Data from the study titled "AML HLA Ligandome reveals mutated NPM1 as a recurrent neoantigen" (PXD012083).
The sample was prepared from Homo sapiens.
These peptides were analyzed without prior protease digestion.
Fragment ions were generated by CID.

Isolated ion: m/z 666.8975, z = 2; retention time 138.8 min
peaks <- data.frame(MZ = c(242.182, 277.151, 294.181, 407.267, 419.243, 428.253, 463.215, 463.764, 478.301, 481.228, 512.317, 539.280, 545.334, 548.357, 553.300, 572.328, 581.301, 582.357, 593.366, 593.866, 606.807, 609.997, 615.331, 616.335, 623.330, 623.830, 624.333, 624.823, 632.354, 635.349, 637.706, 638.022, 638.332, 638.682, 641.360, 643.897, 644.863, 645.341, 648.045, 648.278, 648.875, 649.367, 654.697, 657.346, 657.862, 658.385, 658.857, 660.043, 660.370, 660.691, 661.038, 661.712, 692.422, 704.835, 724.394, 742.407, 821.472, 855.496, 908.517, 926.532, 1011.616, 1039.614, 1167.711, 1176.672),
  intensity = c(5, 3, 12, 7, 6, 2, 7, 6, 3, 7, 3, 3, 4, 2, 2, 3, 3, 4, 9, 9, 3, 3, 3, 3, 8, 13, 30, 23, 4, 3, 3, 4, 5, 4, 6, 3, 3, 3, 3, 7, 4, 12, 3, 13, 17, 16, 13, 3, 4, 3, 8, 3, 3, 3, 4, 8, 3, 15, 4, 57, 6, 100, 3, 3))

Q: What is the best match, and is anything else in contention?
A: {"RIIEETLALKF": 0.99}

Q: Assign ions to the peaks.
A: b9+ 1039.614, b8+ 926.532, b5-NH3+ 624.333, precursor-NH3++ 658.385, b7+ 855.496, y2+ 294.181, b6+ 742.407, y3+ 407.267, b5+ 641.360, b8++ 463.764, a9+ 1011.616, b7-H2O++ 419.243, b6-H2O+ 724.394, b8-H2O+ 908.517, b4+ 512.317, y2-NH3+ 277.151, y6+ 692.422, b10+ 1167.711, y7+ 821.472, y10+ 1176.672, y4+ 478.301, b7++ 428.253

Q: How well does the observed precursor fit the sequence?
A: Expected m/z 666.8979; deviation -0.6 ppm.

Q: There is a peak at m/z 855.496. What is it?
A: m/z 855.496 is identified as b7+, representing the first 7 residues (RIIEETL), charge 1+.